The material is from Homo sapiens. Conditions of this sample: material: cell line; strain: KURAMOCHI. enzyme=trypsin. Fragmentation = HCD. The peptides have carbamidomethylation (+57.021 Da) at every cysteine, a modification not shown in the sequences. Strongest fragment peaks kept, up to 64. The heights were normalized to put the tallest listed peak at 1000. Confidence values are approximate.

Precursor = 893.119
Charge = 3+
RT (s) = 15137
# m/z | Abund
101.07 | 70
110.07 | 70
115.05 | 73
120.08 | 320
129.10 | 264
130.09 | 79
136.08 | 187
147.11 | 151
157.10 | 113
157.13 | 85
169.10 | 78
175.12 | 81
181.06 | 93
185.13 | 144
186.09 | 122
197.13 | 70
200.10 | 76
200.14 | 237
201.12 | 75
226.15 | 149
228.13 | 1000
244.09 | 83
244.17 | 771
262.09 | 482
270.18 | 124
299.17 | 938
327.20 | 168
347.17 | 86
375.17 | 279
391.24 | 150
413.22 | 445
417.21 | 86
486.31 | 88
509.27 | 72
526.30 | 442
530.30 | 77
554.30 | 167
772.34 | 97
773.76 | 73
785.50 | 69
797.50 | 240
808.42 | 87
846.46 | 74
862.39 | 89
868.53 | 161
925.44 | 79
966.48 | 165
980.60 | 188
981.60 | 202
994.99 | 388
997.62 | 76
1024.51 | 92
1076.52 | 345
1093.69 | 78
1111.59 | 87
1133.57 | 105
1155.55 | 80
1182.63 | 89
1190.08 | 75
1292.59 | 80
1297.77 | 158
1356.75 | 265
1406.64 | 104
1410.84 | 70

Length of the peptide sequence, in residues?
Length: 23 residues.

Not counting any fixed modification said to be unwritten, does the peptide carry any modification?
Yes, report carbamylation on the N-terminus.

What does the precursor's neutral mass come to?
Result 2676.335 Da; calc: (m/z − 1.00728) × 3.

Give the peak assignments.
immonium Q (101.07) | immonium H (110.07) | b1 (115.05) | immonium F (120.08) | y1-H2O (129.10) | y1-NH3 (130.09) | immonium Y (136.08) | y1 (147.11) | internal IA-CO (157.13) | internal IA (185.13) | internal AN (186.09) | a2 (200.14) | y2-H2O (226.15) | b2 (228.13) | internal QD (244.09) | y2 (244.17) | b3 (299.17) | y3 (391.24) | b4 (413.22) | b5-NH3 (509.27) | b5 (526.30) | y4 (554.30) | y7 (925.44) | y16++ (966.48) | y17++ (994.99) | y8 (1024.51) | y18++ (1076.52) | y9 (1155.55) | y20++ (1190.08) | y11 (1406.64)

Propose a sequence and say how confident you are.
(+43.01)-AIANLYGPLMALNHMVQQDYFPK [0.99]

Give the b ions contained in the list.
b1, b2, b3, b4 and b5.

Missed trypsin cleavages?
No site was missed.

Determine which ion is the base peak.
The annotation at m/z 228.13 is b2, which stands for the first 2 residues (AI), charge 1+.